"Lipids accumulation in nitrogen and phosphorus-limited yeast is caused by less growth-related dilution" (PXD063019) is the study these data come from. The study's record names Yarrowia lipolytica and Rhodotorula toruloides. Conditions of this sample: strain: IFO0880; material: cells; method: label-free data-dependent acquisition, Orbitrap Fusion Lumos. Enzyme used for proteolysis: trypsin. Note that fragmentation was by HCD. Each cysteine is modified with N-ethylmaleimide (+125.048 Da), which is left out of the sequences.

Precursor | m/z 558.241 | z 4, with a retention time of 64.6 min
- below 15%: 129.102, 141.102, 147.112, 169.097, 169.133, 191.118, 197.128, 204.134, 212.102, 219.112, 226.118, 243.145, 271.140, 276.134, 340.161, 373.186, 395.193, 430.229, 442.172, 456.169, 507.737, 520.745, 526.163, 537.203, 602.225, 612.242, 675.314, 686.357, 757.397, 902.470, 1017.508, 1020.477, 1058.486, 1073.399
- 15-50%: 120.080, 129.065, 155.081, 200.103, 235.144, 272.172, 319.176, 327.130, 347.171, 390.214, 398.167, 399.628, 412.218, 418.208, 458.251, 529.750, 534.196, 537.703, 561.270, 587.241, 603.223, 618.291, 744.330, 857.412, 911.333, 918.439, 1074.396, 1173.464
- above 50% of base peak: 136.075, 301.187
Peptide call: no confident match
Measured neutral mass: 2228.935 Da